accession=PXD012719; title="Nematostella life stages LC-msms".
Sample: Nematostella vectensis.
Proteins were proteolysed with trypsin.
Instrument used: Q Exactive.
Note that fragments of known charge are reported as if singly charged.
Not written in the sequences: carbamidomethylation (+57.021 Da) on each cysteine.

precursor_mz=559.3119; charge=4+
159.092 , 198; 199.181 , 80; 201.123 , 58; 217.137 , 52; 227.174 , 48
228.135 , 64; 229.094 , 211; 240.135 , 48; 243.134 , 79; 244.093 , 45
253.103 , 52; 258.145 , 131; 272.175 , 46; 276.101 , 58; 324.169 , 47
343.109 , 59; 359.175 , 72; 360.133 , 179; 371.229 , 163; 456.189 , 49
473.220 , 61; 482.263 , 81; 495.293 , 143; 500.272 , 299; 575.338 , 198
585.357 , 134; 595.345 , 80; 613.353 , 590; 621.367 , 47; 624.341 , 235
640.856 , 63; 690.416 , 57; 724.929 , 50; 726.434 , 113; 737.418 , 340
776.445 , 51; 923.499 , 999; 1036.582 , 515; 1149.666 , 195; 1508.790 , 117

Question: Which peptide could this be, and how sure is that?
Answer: KELEILNNMLIWLEGYKK (confidence 0.99)

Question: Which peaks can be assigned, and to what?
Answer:
159.092	imm. W
199.181	IL-CO internal
227.174	IL internal
228.135	LN internal
229.094	NN internal
240.135	b2-H2O
243.134	EL internal
258.145	b2
359.175	NML internal
360.133	NNM internal
371.229	b3
473.220	LNNM internal
482.263	b4-H2O
495.293	y4
500.272	b4
575.338	y9^2
585.357	a5
595.345	b5-H2O
613.353	b5
624.341	y5
640.856	y10^2
726.434	b6
737.418	y6
923.499	y7
1036.582	y8
1149.666	y9
1508.790	y12